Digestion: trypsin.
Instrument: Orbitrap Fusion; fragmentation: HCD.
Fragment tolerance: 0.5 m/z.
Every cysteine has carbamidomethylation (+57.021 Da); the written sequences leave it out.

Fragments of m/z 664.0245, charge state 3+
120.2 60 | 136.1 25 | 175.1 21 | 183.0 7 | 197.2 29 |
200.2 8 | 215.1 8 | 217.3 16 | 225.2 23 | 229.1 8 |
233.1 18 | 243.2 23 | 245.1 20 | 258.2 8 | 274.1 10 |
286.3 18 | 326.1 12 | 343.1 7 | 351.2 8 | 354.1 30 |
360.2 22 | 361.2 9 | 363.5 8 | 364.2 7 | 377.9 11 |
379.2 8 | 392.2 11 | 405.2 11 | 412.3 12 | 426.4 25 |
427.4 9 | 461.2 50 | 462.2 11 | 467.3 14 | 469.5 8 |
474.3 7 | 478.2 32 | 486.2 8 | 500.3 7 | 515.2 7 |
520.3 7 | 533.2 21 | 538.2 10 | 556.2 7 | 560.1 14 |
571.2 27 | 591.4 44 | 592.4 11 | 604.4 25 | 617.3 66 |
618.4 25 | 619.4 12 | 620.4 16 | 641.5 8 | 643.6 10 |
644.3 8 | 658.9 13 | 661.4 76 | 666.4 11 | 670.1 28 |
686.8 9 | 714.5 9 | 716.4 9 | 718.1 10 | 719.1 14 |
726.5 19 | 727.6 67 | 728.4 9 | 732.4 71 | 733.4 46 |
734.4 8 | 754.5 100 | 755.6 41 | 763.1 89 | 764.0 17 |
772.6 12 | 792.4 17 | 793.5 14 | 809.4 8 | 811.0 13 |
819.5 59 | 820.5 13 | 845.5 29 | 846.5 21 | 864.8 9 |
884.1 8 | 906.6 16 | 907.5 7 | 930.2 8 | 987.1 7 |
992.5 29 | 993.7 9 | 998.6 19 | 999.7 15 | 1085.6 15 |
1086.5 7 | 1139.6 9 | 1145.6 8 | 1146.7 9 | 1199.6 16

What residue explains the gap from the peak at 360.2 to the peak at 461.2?
Gap: 101.0 | Match: threonine (T) | Residue mass: 101.0

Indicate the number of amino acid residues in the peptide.
Number of residues: 18.

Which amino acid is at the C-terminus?
That is arginine (R).

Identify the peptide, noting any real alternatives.
1) AHGLVLYPFFLDGVTGQR	confident, 99%

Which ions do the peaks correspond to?
120.2 is F immonium, 136.1 is Y immonium, 175.1 is y1, 343.1 is y3-NH3, 351.2 is a4, 360.2 is y3, 377.9 is b7²⁺, 379.2 is b4, 426.4 is b8²⁺, 461.2 is y4, 462.2 is y4 M+1, 478.2 is b5, 591.4 is b6, 592.4 is b6 M+1, 617.3 is y6, 618.4 is y6 M+1, 726.5 is a7, 732.4 is y7, 754.5 is b7, 755.6 is b7 M+1, 845.5 is y8, 992.5 is y9, 993.7 is y9 M+1, 998.6 is b9, 999.7 is b9 M+1, 1139.6 is y10, 1145.6 is b10